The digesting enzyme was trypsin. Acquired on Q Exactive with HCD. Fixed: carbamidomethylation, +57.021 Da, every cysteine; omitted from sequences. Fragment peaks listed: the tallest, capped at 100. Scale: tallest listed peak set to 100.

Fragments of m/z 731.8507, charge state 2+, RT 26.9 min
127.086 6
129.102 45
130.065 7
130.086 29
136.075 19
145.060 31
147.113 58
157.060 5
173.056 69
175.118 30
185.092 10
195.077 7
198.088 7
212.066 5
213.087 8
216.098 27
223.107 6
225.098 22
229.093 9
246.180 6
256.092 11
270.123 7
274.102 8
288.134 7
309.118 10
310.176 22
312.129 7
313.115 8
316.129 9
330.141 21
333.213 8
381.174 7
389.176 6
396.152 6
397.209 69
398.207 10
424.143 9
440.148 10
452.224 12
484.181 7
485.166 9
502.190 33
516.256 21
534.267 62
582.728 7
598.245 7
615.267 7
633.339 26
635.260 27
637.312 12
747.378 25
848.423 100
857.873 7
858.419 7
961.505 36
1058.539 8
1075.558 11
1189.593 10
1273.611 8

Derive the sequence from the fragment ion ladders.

Precursor m/z 731.8507 at 2+ works out to 1461.687 Da neutral mass.

y series from the C-terminal end, starting value H2O + H+ (19.018):
y1 147.113: +128.095 = K
y2 310.176: +163.063 = Y
y3 397.209: +87.033 = S
y4 534.267: +137.058 = H
y5 633.339: +99.072 = V
y6 747.378: +114.039 = N
y7 848.423: +101.045 = T
y8 961.505: +113.082 = L/I
y9 1075.558: +114.053 = N
y10 1189.593: +114.035 = N
MH+ minus the last y ion: 273.10 = possibly C(+57.02) + L/I, or S + W

For the b series, read from the N-terminus and start from a proton (1.007):
b(n) 173.056: +172.049 = possibly D + G
b(n) 274.102: +101.046 = T
b(n) 502.190: +228.088 = possibly M + P, or N + N
b(n) 615.267: +113.077 = L/I

From these steps alone: <172.049>TNNLTNVHSYK. Leu and Ile weigh the same, so both are written L.

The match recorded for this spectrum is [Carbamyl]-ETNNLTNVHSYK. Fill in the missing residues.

172.049: [Carbamyl]-E, 172.048 by calculation
Its calculated mass is 1461.685 Da, and the precursor gives 1461.687.

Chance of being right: 0.90
Peaks accounted for: y1-H2O = 129.102 | y1-NH3 = 130.086 | imm(Y) = 136.075 | a1 = 145.060 | y1 = 147.113 | b1 = 173.056 | TN-H2O internal = 198.088 | TN internal = 216.098 | HS internal = 225.098 | NN internal = 229.093 | b2-H2O = 256.092 | b2 = 274.102 | y2 = 310.176 | TNN-H2O internal = 312.129 | TNN internal = 330.141 | y3 = 397.209 | TNVH internal = 452.224 | b4-H2O = 484.181 | b4-NH3 = 485.166 | b4 = 502.190 | y4-H2O = 516.256 | y4 = 534.267 | b5-NH3 = 598.245 | b5 = 615.267 | y5 = 633.339 | y11-NH3 2+ = 637.312 | y6 = 747.378 | y7 = 848.423 | y8 = 961.505 | y9-NH3 = 1058.539 | y9 = 1075.558 | y10 = 1189.593 | y11-NH3 = 1273.611